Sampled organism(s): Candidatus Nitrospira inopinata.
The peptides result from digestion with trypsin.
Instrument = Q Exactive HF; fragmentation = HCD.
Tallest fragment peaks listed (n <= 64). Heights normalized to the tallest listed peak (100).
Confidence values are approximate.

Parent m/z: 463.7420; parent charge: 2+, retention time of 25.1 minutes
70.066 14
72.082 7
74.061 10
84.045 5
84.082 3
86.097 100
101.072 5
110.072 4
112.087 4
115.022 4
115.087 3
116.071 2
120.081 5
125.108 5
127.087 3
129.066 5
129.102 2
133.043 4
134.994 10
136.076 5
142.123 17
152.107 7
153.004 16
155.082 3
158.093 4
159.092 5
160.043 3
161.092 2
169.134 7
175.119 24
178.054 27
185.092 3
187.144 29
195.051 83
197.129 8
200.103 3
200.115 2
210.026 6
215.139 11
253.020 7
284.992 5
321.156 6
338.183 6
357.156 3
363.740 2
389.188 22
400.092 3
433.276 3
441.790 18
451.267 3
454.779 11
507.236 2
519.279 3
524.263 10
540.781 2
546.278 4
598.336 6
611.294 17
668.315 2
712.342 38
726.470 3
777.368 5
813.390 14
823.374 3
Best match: LTTSWYR [secure, 99%]
Modifications: none; Formula: C43H63N11O12; Calculated mass: 925.4658 Da; Backbone bonds with an ion: 6 of 6; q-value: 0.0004; Taxon: Candidatus Nitrospira; Order taken from the database: none
Annotated peaks: 175.119: y1 | 338.183: y2 | 524.263: y3 | 611.294: y4 | 712.342: y5 | 813.390: y6 | 215.139: b2 | 158.093: y1-NH3 | 321.156: y2-NH3 | 507.236: y3-NH3 | 197.129: b2-H2O | 187.144: a2 | 74.061: imm T | 86.097: imm L/I | 112.087: imm R-NH3 | 136.076: imm Y | 159.092: imm W